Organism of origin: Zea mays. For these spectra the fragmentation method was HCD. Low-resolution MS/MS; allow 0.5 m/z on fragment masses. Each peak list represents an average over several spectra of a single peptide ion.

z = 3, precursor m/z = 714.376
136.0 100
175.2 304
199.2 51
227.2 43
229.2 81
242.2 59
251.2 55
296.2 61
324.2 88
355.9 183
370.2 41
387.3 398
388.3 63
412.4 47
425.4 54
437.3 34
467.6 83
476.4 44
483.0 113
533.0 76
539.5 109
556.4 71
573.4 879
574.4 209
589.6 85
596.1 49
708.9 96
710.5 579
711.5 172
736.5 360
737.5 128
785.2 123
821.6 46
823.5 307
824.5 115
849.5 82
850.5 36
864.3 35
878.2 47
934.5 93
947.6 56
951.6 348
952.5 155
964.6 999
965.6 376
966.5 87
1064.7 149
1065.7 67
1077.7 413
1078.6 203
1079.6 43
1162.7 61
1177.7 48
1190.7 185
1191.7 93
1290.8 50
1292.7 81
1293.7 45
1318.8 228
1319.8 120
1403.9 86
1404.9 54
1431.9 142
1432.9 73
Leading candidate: RLSTDYIDLLQIHWPDR
P(correct): 0.99
PTMs: none
Chemical formula: C97H149N27O28
Explained intensity: 86%
Stretches of unproven order: R1-Y6, H13-W14, P15-D16
Fragment assignments:
y1 175.2
a2 242.2
y5++ or y8+++ 355.9
y3-NH3 370.2
y3 387.3
y3 isotope 388.3
y6++ 412.4
b7++ 425.4
y7++ 476.4
b8++ 483.0
y8++ 533.0
b9++ 539.5
y4 or b5 573.4
y9++ 589.6
y5 710.5
y5 isotope 711.5
b6 736.5
b6 isotope 737.5
y12++ or b13++ 785.2
a7 821.6
y6 823.5
y6 isotope 824.5
b7 849.5
b7 isotope 850.5
b14++ 878.2
y7-NH3 934.5
b8-NH3 947.6
y7 951.6
y7 isotope 952.5
b8 964.6
b8 isotope 965.6
y8 1064.7
y8 isotope 1065.7
b9 1077.7
b9 isotope 1078.6
y9 1177.7
b10 1190.7
b10 isotope 1191.7
y10 1292.7
y10 isotope 1293.7
b11 1318.8
b11 isotope 1319.8
a12 1403.9
b12 1431.9
b12 isotope 1432.9